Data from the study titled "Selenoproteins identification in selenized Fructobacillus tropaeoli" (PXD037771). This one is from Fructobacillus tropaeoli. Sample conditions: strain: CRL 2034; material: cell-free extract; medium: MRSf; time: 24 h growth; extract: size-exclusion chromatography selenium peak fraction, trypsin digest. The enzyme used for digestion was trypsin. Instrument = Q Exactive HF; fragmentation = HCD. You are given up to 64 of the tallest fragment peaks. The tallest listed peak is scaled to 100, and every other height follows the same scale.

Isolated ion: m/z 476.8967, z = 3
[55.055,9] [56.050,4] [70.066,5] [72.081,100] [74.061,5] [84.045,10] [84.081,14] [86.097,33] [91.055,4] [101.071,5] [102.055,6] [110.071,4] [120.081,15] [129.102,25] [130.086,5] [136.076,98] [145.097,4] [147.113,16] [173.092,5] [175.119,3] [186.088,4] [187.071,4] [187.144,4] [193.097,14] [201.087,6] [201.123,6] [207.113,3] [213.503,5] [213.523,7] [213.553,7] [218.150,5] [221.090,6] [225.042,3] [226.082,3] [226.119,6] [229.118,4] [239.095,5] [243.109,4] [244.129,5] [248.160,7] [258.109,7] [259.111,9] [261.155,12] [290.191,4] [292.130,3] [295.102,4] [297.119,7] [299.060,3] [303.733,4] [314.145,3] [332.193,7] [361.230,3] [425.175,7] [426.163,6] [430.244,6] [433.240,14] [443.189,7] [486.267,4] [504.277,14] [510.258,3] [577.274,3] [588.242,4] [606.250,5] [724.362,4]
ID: QNAEYVGYATANK
Confidence: 99%
Calculated mass: 1427.6681 Da; Precursor mass error: +0.1 ppm; Share of listed intensity explained: 69%; Precursor neutral mass: 1427.668 Da
Marked peaks:
[55.055,9](unassigned) [56.050,4](unassigned) [70.066,5](unassigned) [72.081,100](immonium V) [74.061,5](y1++) [84.045,10](immonium E-H2O) [84.081,14](immonium K-NH3) [86.097,33](unassigned) [91.055,4](unassigned) [101.071,5](a1) [102.055,6](immonium E) [110.071,4](unassigned) [120.081,15](unassigned) [129.102,25](y1-H2O) [130.086,5](y1-NH3) [136.076,98](immonium Y) [145.097,4](int AT-CO) [147.113,16](y1) [173.092,5](int AT) [175.119,3](unassigned) [186.088,4](int NA) [187.071,4](unassigned) [187.144,4](unassigned) [193.097,14](int GY-CO) [201.087,6](int AE) [201.123,6](unassigned) [207.113,3](unassigned) [213.503,5](unassigned) [213.523,7](unassigned) [213.553,7](unassigned) [218.150,5](unassigned) [221.090,6](int GY) [225.042,3](unassigned) [226.082,3](b2-NH3) [226.119,6](unassigned) [229.118,4](unassigned) [239.095,5](unassigned) [243.109,4](b2) [244.129,5](y2-NH3) [248.160,7](unassigned) [258.109,7](unassigned) [259.111,9](unassigned) [261.155,12](y2) [290.191,4](unassigned) [292.130,3](int GYA) [295.102,4](unassigned) [297.119,7](b3-NH3) [299.060,3](unassigned) [303.733,4](unassigned) [314.145,3](b3) [332.193,7](y3) [361.230,3](unassigned) [425.175,7](b4-H2O) [426.163,6](b4-NH3) [430.244,6](unassigned) [433.240,14](y4) [443.189,7](b4) [486.267,4](y5-H2O) [504.277,14](y5) [510.258,3](unassigned) [577.274,3](unassigned) [588.242,4](b5-H2O) [606.250,5](b5) [724.362,4](y7)